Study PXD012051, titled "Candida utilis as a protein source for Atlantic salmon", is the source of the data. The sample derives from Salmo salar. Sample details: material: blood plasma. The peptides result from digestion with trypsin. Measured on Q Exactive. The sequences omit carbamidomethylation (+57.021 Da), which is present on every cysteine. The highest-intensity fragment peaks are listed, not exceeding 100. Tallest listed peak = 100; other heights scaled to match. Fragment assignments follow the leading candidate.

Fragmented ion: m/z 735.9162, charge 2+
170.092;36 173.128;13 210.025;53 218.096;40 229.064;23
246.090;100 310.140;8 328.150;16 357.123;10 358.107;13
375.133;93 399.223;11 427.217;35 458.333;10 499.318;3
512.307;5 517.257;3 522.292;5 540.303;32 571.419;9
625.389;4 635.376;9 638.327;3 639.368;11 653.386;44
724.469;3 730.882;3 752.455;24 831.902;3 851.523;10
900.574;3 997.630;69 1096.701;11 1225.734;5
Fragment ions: 246.090 -> b2, 375.133 -> b3, 997.630 -> y9, 653.386 -> internal PTEVLL, 218.096 -> a2, 427.217 -> internal EVPT, 540.303 -> internal PTEVL, 229.064 -> b2-NH3, 328.150 -> internal PTE, 358.107 -> b3-NH3, 1096.701 -> y10, 458.333 -> y4, 357.123 -> b3-H2O, 571.419 -> y5, 310.140 -> internal PTE-H2O, 1225.734 -> y11, 900.574 -> y8, 499.318 -> y9^2
Top candidate: NMEVPTEVLLVVK (prob. 99%)
Calculated monoisotopic mass: 1469.8164 Da
Protein: Apolipoprotein B-100 (LOC106571178, A0A1S3M854)